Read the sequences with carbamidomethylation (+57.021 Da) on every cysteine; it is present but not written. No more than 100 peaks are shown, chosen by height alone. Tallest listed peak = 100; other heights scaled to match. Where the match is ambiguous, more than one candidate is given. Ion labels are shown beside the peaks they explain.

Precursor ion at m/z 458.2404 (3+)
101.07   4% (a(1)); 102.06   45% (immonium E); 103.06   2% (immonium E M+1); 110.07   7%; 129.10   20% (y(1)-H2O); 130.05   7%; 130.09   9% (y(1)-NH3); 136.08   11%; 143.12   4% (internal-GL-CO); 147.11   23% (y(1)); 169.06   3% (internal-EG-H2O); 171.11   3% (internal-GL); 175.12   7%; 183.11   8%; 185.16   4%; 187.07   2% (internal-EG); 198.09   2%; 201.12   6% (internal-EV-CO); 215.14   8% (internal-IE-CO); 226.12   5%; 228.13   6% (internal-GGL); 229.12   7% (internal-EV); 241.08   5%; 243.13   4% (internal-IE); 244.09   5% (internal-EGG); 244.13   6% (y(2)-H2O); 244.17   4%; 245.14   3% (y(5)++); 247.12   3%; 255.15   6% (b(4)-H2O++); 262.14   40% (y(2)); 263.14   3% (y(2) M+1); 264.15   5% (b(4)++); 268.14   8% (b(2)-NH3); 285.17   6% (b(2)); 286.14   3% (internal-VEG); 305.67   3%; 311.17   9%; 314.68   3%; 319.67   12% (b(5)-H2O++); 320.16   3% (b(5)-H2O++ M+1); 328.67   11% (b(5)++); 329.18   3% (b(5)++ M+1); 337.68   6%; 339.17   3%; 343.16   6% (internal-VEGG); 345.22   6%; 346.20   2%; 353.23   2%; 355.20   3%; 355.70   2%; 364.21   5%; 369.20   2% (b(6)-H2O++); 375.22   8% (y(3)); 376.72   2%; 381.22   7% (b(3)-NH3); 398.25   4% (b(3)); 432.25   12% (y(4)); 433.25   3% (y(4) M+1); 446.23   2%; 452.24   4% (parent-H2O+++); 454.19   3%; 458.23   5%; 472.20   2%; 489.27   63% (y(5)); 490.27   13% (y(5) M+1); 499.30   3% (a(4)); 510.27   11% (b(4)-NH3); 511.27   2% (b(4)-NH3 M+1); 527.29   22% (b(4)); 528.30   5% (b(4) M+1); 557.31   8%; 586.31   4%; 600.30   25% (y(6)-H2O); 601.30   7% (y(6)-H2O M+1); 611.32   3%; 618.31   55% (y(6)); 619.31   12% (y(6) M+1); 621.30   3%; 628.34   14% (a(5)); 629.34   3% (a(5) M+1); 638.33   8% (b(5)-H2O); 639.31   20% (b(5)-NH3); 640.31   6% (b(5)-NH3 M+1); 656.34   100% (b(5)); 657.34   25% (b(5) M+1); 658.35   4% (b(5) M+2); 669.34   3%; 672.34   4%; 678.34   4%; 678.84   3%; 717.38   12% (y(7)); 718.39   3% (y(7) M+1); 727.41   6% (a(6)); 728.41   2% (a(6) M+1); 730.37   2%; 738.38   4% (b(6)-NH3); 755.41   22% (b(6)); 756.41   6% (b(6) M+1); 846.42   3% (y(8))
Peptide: QRIEEVEGGLDK (99%)
Mods: none; Precursor mass error: -0.0 ppm; Backbone bonds with an ion: 10 of 11; Source protein: TetR family transcriptional regulator (GPY51_18020, A0A6L9JP95); Residues: 77-88; Order not shown by the fragments: Q1-R2

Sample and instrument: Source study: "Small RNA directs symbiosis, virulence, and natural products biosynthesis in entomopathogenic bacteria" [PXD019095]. Sampled organism(s): Photorhabdus laumondii. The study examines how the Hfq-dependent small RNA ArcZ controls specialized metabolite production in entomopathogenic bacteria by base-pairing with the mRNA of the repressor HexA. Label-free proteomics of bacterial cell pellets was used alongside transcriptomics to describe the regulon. The digesting enzyme was trypsin. Instrument used: Q Exactive.